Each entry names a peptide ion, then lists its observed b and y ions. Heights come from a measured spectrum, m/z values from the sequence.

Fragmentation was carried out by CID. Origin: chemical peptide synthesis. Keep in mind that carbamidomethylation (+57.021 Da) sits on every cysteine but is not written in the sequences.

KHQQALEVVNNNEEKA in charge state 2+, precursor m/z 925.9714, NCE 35
266.16 | 2 b2
347.19 | 3 y3
394.22 | 4 b3
476.24 | 4 y4
522.28 | 3 b4
574.31 | 1 b10^2
590.28 | 4 y5
593.32 | 4 b5
688.36 | 5 b12^2
704.32 | 12 y6
706.40 | 12 b6
729.37 | 2 y13^2
752.88 | 8 b13^2
793.39 | 2 y14^2
817.40 | 21 b14^2
818.36 | 45 y7
835.44 | 20 b7
861.92 | 100 y15^2
881.45 | 44 b15^2
917.43 | 54 y8
934.51 | 13 b8
1016.50 | 32 y9
1033.58 | 39 b9
1145.54 | 22 y10
1147.62 | 10 b10
1258.63 | 15 y11
1261.66 | 7 b11
1329.66 | 15 y12
1375.71 | 5 b12
1457.72 | 11 y13
1504.75 | 11 b13
1585.78 | 16 y14
1633.79 | 9 b14

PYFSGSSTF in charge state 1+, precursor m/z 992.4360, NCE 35
354.17 | 1 y3
408.19 | 14 b3
441.20 | 2 y4
495.22 | 32 b4
498.22 | 2 y5
552.25 | 8 b5
585.25 | 34 y6
639.28 | 52 b6
726.31 | 24 b7
732.32 | 51 y7
827.36 | 100 b8
895.38 | 7 y8

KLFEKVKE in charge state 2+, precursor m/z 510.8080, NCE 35
242.19 | 9 b2
276.16 | 9 y2
375.22 | 6 y3
389.25 | 3 b3
437.28 | 100 b7^2
446.76 | 23 y7^2
503.32 | 17 y4
518.30 | 3 b4
632.36 | 20 y5
646.39 | 6 b5
745.46 | 26 b6
779.43 | 63 y6
873.56 | 3 b7
892.51 | 43 y7

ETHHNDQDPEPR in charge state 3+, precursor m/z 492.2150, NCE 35
175.12 | 6 y1
201.11 | 6 y3^2
249.64 | 45 y4^2
272.17 | 100 y2
367.65 | 9 b6^2
368.16 | 6 b3
371.18 | 6 y6^2
401.21 | 6 y3
428.69 | 6 y7^2
431.68 | 21 b7^2
485.71 | 24 y8^2
498.27 | 91 y4
505.22 | 6 b4
537.72 | 9 b9^2
602.24 | 52 b10^2
613.29 | 21 y5
622.77 | 12 y10^2
673.30 | 3 y11^2
734.29 | 6 b6
741.35 | 15 y6
977.37 | 9 b8

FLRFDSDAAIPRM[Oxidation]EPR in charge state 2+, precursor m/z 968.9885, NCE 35
679.36 | 74 b5
801.40 | 17 y6
833.41 | 9 b14^2
881.42 | 100 b7
914.49 | 9 y7
952.45 | 17 b8
1056.56 | 57 y9
1136.57 | 13 b10
1258.62 | 35 y11
1665.81 | 13 b14

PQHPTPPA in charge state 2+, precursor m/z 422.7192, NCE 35
187.11 | 7 y2
284.16 | 100 y3
363.18 | 13 b3
378.20 | 5 b7^2
385.21 | 1 y4
482.26 | 9 y5
561.28 | 76 b5
658.33 | 2 b6

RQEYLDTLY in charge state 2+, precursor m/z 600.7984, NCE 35
182.08 | 14 y1
295.17 | 10 y2
396.21 | 3 y3
414.21 | 3 b3
453.72 | 32 b7^2
510.26 | 100 b8^2
511.24 | 42 y4
577.27 | 8 b4
624.32 | 3 y5
690.36 | 15 b5
787.39 | 2 y6
805.38 | 10 b6
906.43 | 41 b7
1019.52 | 66 b8

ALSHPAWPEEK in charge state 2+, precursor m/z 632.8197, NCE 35
276.16 | 8 y2
409.22 | 15 b4
428.71 | 2 y7^2
497.24 | 12 y8^2
502.25 | 29 y4
540.76 | 21 y9^2
559.77 | 1 b10^2
577.31 | 6 b6
597.30 | 3 y10^2
688.33 | 8 y5
759.37 | 5 y6
763.39 | 25 b7
856.42 | 100 y7
860.44 | 1 b8
989.48 | 22 b9
993.48 | 3 y8
1080.51 | 6 y9
1118.53 | 7 b10